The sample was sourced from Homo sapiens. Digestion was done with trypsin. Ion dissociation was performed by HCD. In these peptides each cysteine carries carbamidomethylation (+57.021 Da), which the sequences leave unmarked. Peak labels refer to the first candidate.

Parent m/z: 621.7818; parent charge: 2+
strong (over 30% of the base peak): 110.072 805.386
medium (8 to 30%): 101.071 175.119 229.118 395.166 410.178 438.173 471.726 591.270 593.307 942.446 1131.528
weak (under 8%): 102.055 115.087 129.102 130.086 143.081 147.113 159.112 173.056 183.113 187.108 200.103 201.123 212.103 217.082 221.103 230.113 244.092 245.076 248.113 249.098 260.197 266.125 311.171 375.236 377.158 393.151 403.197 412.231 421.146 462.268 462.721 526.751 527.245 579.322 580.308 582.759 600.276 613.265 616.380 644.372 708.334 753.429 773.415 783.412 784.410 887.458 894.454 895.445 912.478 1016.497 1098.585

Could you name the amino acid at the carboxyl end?
It is arginine (R).

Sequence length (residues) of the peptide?
The peptide is 10 residues long.

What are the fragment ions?
y7 = 805.386, immonium H = 110.072, y5 = 593.307, y8 2+ = 471.726, y1 = 175.119, b3 = 438.173, y8 = 942.446, a3 = 410.178, immonium Q = 101.071, y9-NH3 2+ = 527.245, precursor-NH3 2+ = 613.265, int. VT = 201.123, y8-H2O 2+ = 462.721, b1 = 173.056, y6 = 708.334, y9-H2O 2+ = 526.751, int. QH = 266.125, int. SV-CO = 159.112, y3 = 375.236, int. VT-H2O = 183.113, b3-NH3 = 421.146, y4 = 462.268, int. SV = 187.108, y7 2+ = 403.197, immonium E = 102.055

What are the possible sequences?
[Carbamyl]-EQHPDMSVTR - secure, 99%

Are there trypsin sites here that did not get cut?
Missed sites: 0.